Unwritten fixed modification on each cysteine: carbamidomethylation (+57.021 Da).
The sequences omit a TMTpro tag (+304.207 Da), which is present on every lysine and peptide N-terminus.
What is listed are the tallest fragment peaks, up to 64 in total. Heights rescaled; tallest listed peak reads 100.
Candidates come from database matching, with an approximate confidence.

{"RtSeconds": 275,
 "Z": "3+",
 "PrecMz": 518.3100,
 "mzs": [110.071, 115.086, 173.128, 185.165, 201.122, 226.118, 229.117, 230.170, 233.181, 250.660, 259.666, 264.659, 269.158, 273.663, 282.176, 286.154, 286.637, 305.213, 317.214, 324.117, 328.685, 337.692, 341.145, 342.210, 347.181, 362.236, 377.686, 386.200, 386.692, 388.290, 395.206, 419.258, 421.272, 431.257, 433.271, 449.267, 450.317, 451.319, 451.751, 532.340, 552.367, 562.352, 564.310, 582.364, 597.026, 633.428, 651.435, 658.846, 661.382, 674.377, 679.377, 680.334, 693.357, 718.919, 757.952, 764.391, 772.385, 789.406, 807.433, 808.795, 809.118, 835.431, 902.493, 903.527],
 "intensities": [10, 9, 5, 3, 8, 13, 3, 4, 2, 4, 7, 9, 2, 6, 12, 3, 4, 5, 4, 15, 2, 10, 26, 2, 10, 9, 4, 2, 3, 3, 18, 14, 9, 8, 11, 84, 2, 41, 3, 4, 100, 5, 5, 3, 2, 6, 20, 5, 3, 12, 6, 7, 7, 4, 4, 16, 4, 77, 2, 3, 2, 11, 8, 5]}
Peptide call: GSPQDLVTK 0.99
Modifications: only the fixed ones | Calculated monoisotopic mass: 1551.9118 Da | Precursor error: -2.3 ppm | Matched intensity: 62% | Taxon: Homo sapiens | Observed mass: 1551.908 Da
Ion assignments:
mz,ion
451.319,y1
552.367,y2
651.435,y3
362.236,b1
449.267,b2
674.377,b4
789.406,b5
902.493,b6
633.428,y3-H2O
317.214,y3-H2O²⁺
431.257,b2-H2O
772.385,b5-NH3
421.272,a2
173.128,internal-VT-CO
201.122,internal-VT
226.118,internal-PQ
229.117,internal-DL
341.145,internal-PQD
305.213,whole tag

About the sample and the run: The sample under study is from Homo sapiens. Sample details: run type: fraction series; material: spinal cord tissue; extract: high-pH reversed-phase peptide fraction; fraction: 87. Protease: trypsin. Which instrument and fragmentation? Orbitrap Astral and HCD.